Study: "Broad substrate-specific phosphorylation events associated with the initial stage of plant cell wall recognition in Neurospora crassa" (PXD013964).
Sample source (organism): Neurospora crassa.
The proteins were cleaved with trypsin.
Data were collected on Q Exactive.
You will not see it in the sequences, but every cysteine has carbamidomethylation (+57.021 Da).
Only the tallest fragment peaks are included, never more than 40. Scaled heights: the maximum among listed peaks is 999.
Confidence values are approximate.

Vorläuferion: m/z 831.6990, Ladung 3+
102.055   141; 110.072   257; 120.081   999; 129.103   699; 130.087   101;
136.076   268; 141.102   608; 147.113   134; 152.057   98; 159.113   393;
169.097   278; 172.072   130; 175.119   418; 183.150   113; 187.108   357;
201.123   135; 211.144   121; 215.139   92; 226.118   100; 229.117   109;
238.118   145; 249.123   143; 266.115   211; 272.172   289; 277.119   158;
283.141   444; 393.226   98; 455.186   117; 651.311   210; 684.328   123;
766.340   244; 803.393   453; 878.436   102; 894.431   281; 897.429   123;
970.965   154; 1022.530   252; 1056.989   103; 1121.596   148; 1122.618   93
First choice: S[+79.9663]VNGDFEGDEELVKKDEEFAR [high]
Mods: phosphorylation on S1 | Formula: C103H158N27O43P | Calculated mass: 2492.0744 Da | Precursor error: +0.3 ppm | Cleavages seen: 10 of 20 | Measured neutral mass: 2492.075 Da | Residues the ladder does not order: S1-N3, G4-D5, E7-L12, F19-A20
Peaks accounted for: y1 +R (175.119) | y3 +FA (393.226) | y5 +EE (651.311) | y6 +D (766.340) | y7 +K (894.431) | y8 +K (1022.530) | y9 +V (1121.596) | y15^2 (897.429) | y16^2 +F (970.965) | y18^2 +GD (1056.989) | b2-H3PO4 (169.097) | b3-H3PO4 (283.141) | b5-H3PO4 (455.186) | int(NG) (172.072) | int(FE-CO) (249.123) | int(FE) (277.119) | immonium E (102.055) | immonium F (120.081)